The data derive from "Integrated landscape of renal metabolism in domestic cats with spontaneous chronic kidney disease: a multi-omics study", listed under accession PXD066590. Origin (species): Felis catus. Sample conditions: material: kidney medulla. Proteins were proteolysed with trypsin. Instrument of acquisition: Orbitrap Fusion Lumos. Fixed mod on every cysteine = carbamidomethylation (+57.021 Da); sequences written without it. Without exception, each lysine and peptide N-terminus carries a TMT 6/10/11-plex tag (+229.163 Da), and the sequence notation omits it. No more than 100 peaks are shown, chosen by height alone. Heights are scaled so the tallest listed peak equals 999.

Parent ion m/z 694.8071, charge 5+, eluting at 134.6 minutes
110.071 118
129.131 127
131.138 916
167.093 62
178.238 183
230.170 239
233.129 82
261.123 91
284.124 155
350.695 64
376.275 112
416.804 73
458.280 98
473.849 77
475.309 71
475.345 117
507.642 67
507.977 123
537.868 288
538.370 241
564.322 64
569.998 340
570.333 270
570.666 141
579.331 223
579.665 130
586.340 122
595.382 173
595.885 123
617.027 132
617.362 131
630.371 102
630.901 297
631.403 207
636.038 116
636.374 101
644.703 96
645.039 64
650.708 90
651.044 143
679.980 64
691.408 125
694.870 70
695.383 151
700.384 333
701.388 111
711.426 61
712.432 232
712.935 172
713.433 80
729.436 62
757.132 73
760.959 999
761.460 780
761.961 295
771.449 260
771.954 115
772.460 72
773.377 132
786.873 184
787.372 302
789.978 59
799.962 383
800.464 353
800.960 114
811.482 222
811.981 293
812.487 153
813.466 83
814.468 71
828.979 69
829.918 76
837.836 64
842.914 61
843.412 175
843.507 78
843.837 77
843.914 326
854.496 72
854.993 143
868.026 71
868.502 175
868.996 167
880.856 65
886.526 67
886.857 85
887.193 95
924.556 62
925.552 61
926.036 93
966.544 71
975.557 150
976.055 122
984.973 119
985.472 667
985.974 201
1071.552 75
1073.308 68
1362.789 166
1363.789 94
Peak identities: 110.071 -> immonium H | 129.131 -> tag reporter | 131.138 -> tag reporter | 230.170 -> tag ion | 233.129 -> internal-PY-CO | 261.123 -> internal-PY | 376.275 -> y1 | 416.804 -> y3 2+ | 458.280 -> b2 | 475.345 -> y2 | 507.642 -> y9 3+ | 507.977 -> y9 3+ 13C | 537.868 -> y5 2+ | 538.370 -> y5 2+ 13C | 579.331 -> b11 3+ | 579.665 -> b11 3+ 13C | 586.340 -> b3 | 595.382 -> y6 2+ | 595.885 -> y6 2+ 13C | 617.027 -> b12 3+ | 617.362 -> b12 3+ 13C | 630.901 -> y7 2+ | 631.403 -> y7 2+ 13C | 650.708 -> b13 3+ | 651.044 -> b13 3+ 13C | 691.408 -> precursor-NH3 5+ | 700.384 -> b4 | 701.388 -> b4 13C | 712.432 -> y8 2+ | 712.935 -> y8 2+ 13C | 713.433 -> y8 2+ 13C2 | 729.436 -> internal-EELK | 760.959 -> y9 2+ | 761.460 -> y9 2+ 13C | 761.961 -> y9 2+ 13C2 | 771.449 -> b9 2+ | 771.954 -> b9 2+ 13C | 772.460 -> b9 2+ 13C2 | 799.962 -> b10 2+ | 800.464 -> b10 2+ 13C | 800.960 -> b10 2+ 13C2 | 811.482 -> y10 2+ | 811.981 -> y10 2+ 13C | 812.487 -> y10 2+ 13C2 | 813.466 -> b5 | 814.468 -> b5 13C | 843.507 -> y16 3+ | 843.837 -> y16 3+ 13C | 868.026 -> y11 2+ | 886.526 -> y17 3+ | 886.857 -> y17 3+ 13C | 887.193 -> y17 3+ 13C2 | 966.544 -> b13-H2O 2+ | 975.557 -> b13 2+ | 976.055 -> b13 2+ 13C | 1071.552 -> b7
Assignment: IDQNIEELKGHLTPYADELKVK (prob. 99%)
Precursor error: -0.4 ppm | Intensity explained: 64% | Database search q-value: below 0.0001 | Protein's organism: Felis catus | Neutral mass: 3468.999 Da